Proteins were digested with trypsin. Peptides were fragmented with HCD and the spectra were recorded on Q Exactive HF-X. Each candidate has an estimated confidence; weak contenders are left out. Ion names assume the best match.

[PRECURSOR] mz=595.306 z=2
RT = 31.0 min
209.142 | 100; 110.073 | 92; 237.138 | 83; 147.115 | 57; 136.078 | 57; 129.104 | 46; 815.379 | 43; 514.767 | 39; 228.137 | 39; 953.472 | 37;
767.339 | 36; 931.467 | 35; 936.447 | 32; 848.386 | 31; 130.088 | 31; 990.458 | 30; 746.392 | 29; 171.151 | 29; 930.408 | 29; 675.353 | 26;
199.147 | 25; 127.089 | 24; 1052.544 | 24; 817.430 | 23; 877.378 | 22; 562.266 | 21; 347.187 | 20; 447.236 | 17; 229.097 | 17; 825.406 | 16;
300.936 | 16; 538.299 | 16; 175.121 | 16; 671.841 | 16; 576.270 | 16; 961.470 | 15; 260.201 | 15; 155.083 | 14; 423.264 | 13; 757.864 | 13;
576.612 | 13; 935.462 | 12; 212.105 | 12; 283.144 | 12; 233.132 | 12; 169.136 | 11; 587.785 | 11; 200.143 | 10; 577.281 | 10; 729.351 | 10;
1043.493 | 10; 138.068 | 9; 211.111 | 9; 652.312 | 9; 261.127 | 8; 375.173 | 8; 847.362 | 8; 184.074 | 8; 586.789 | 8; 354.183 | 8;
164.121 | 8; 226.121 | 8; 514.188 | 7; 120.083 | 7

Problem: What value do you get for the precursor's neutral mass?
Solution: Neutral mass = 2 × (m/z − 1.00728) = 1188.597 Da.

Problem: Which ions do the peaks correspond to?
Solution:
m/z 110.073: imm(H)
m/z 129.104: y1-H2O
m/z 130.088: y1-NH3
m/z 136.078: imm(Y)
m/z 147.115: y1
m/z 200.143: int. VQ-CO
m/z 209.142: a2
m/z 228.137: int. VQ
m/z 237.138: b2
m/z 260.201: y2
m/z 347.187: b3-H2O
m/z 375.173: b7-H2O++
m/z 423.264: y3
m/z 538.299: y4
m/z 586.789: parent-NH3++
m/z 652.312: b6
m/z 767.339: b7
m/z 825.406: y7
m/z 930.408: b8
m/z 935.462: y8-H2O
m/z 936.447: y8-NH3
m/z 953.472: y8
m/z 1043.493: b9
m/z 1052.544: y9

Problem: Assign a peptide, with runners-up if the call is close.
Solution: {"HVQTADDYIK": "almost certain, 99%"}
Probably mixed in: YPNAAIDSQGR (2+, m/z 596.30): y1 175.121, b2 261.127, y4 447.236, y5 562.266, y6 675.353, y7 746.392, y8 817.430, y9 931.467